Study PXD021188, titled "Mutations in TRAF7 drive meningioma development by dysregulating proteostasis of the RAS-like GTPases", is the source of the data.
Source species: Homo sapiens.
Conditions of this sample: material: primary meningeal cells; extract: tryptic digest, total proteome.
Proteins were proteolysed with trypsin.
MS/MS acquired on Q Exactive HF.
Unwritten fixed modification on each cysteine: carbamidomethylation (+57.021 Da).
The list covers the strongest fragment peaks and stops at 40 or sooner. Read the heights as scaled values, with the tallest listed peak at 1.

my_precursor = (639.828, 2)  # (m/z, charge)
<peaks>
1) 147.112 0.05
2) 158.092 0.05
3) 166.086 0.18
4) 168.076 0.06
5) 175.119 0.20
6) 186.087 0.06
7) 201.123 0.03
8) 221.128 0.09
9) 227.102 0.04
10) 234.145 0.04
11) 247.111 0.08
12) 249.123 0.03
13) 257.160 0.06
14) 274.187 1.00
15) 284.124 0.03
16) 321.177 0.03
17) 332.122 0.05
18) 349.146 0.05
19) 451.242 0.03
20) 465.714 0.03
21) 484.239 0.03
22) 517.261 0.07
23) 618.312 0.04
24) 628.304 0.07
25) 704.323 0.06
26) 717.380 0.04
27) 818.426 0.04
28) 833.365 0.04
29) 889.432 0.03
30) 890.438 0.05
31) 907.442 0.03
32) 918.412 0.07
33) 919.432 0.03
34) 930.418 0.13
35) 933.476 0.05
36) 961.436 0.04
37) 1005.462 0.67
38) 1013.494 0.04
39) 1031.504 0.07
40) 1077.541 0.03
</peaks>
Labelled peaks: [(175.119, "y1"), (274.187, "y2"), (451.242, "y7^2+"), (249.123, "b2"), (890.438, "b7"), (1005.462, "b8"), (158.092, "y1-NH3"), (257.160, "y2-NH3"), (1013.494, "y8-NH3"), (221.128, "a2")]
First choice: TFEQRVEDVR
Estimated probability: 0.99
Alternative assignments: nothing close
PTMs: none
Intensity explained: 58%
Cleavages seen: 5 of 9
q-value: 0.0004
Neutral mass: 1277.641 Da